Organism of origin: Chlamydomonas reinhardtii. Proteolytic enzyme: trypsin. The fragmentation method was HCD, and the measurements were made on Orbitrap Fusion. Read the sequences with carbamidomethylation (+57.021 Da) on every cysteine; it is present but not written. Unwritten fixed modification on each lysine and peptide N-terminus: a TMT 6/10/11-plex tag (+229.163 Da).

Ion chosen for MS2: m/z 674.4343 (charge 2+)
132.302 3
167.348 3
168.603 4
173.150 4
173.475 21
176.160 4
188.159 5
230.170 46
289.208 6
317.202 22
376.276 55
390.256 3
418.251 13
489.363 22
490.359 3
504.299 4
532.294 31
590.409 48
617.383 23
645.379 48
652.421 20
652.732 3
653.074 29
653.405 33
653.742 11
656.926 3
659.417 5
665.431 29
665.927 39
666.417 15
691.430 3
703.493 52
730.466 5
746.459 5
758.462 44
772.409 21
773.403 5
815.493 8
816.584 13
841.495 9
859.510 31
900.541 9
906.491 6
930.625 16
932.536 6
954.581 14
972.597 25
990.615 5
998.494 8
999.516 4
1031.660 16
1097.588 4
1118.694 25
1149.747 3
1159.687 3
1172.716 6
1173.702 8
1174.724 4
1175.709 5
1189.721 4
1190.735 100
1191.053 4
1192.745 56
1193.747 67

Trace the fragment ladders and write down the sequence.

Precursor: m/z 674.4343; charge: 2+; neutral mass: 1346.854 Da.

y ladder (C-terminus first), start = water + proton (19.018):
y1 376.276: +357.258 = K(+229.16)
y2 489.363: +113.087 = L/I
y3 590.409: +101.046 = T
y4 703.493: +113.084 = L/I
y5 816.584: +113.091 = L/I
y6 930.625: +114.041 = N
y7 1031.660: +101.035 = T
From the end of the y ladder to the whole peptide (MH+): 316.20 = S with the terminal +229.16

b ions: N-terminus first, starting mass one proton (1.007):
b1 317.202: +316.195 = S with the terminal +229.16
b2 418.251: +101.049 = T
b3 532.294: +114.043 = N
b4 645.379: +113.085 = L/I
b5 758.462: +113.083 = L/I
b6 859.510: +101.048 = T
b7 972.597: +113.087 = L/I
Remainder from the last b ion to MH+ minus water: 357.25 = K(+229.16)

Spectrum assigned to STNIITIK (calc. 1346.854 Da). The steps do not tell L from I, so the letters chosen there are not shown by the ladders.

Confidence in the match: 0.99
What each peak is:
cleaved tag: 230.17
a1: 289.21
b1: 317.20
y1: 376.28
a2: 390.26
b2: 418.25
y2: 489.36
a3: 504.30
b3: 532.29
y3: 590.41
a4: 617.38
b4: 645.38
precursor-H2O++: 665.43
precursor-NH3++: 665.93
y4: 703.49
a5: 730.47
b5: 758.46
y5: 816.58
b6-H2O: 841.50
b6: 859.51
y6: 930.63
b7-H2O: 954.58
b7: 972.60
y7: 1031.66